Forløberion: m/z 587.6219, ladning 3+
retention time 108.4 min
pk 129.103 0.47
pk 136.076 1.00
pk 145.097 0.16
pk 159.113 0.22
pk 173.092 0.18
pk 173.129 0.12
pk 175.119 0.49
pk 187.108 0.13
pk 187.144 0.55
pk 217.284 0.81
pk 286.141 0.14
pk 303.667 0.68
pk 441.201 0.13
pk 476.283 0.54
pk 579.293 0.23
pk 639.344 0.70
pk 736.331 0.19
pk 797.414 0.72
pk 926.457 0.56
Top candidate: TALGDFMVESAYSTLR
P(correct): 90%
Molecular formula: C77H121N19O26S
Share of listed intensity explained: 58%
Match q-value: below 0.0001
Stretches of unproven order: T1-A2, L3-M7, S10-A11, S13-L15
Fragment matches:
175.119  y1
476.283  y4
639.344  y5
797.414  y7
926.457  y8
173.092  b2
736.331  b7
145.097  a2
286.141  internal LGD
136.076  immonium Y

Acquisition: Material from Streptococcus mutans serotype C was analysed. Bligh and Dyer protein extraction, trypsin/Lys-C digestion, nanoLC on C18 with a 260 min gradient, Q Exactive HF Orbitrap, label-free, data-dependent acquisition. The sample: material: cytoplasmic membrane; medium: Terleckyj defined medium; genotype: wild type. enzyme=trypsin. Instrument: Q Exactive HF.